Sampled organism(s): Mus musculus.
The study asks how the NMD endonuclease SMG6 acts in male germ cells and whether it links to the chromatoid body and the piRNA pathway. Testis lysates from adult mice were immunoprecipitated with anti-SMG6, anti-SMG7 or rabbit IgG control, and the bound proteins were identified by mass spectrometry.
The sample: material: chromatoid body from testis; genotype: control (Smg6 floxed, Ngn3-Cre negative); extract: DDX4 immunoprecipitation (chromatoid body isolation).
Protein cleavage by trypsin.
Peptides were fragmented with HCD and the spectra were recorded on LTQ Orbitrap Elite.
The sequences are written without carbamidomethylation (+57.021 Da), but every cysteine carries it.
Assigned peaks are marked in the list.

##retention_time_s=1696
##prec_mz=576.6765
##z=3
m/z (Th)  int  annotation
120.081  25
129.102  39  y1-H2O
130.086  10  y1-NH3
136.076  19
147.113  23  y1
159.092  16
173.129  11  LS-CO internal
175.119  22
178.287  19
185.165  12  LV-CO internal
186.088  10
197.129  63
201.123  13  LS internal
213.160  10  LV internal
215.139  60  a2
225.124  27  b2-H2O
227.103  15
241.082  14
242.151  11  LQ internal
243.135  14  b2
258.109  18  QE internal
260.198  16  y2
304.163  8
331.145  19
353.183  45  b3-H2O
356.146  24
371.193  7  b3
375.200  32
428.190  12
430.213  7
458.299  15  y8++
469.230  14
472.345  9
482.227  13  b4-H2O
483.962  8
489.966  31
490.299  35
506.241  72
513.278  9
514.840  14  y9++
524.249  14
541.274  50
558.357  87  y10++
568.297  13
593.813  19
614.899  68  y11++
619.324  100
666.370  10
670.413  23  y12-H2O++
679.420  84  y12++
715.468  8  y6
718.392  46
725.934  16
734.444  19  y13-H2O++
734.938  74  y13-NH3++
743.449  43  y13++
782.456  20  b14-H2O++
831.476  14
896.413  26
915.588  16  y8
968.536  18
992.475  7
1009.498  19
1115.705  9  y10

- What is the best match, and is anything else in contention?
    ELQELSLSIKDLVLK (prob. 0.99)
Likely also present: ANQNIPEELVLMAER (3+, m/z 576.30): y1 175.12, b2 186.09, y2 304.16, y3 375.20, b4 428.19, y4 506.24, b5 541.27, y5 619.32, y6 718.39, y7 831.48, b8 896.41, b9 1009.50